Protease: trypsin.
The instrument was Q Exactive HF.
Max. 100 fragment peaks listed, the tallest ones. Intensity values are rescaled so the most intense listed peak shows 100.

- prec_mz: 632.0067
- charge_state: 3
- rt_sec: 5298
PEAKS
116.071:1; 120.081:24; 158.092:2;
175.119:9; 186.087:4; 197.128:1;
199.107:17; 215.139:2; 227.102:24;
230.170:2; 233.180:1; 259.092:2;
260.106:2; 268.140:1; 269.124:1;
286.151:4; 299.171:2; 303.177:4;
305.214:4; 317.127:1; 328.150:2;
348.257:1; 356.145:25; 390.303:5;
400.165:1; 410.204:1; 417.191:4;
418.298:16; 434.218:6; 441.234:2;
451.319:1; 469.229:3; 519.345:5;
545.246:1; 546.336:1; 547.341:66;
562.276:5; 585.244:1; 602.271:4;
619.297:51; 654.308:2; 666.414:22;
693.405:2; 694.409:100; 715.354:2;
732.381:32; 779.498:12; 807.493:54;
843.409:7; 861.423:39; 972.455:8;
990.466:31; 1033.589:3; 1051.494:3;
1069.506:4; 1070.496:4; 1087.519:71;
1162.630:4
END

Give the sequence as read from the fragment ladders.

The precursor ion (m/z 632.0067, charge 3+) has a neutral mass of 1892.998 Da.

y ions, from the C-terminus, starting at water plus a proton (19.018):
y1 175.119: +156.101 = R
y2 303.177: +128.058 = Q
y3 434.218: +131.041 = M
y4 562.276: +128.058 = Q
y5 619.297: +57.021 = G
y6 732.381: +113.084 = L/I
y7 861.423: +129.042 = E
y8 990.466: +129.043 = E
y9 1087.519: +97.053 = P
Final y -> MH+: 806.49 = a gap that this step does not resolve

Start at 1.007 (a proton) and follow the b series from the N-terminus:
b1 418.298: +417.291 = L/I with the terminal +304.21
b2 547.341: +129.043 = E
b3 694.409: +147.068 = F
b4 807.493: +113.084 = L/I
b6 1033.589: +226.096 = possibly E + P
b7 1162.630: +129.041 = E

Sequence matched: (tmtpro)-LEFLPEEIGQMQR (theoretical mass 1892.999 Da). These steps cannot tell L from I.

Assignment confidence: confident, 99%
Peaks accounted for: 175.12 y1 | 303.18 y2 | 434.22 y3 | 562.28 y4 | 619.30 y5 | 732.38 y6 | 861.42 y7 | 990.47 y8 | 1087.52 y9 | 418.30 b1 | 547.34 b2 | 694.41 b3 | 807.49 b4 | 1033.59 b6 | 1162.63 b7 | 158.09 y1-NH3 | 286.15 y2-NH3 | 417.19 y3-NH3 | 545.25 y4-NH3 | 602.27 y5-NH3 | 715.35 y6-NH3 | 843.41 y7-H2O | 972.46 y8-H2O | 1069.51 y9-H2O | 1070.50 y9-NH3 | 390.30 a1 | 519.35 a2 | 666.41 a3 | 779.50 a4 | 186.09 GQ internal | 199.11 PE-CO internal | 227.10 PE internal | 259.09 EE internal | 260.11 QM internal | 299.17 IGQ internal | 317.13 GQM internal | 356.15 PEE internal | 469.23 LPEE internal | 654.31 PEEIGQ internal | 120.08 immonium F | 305.21 tag ion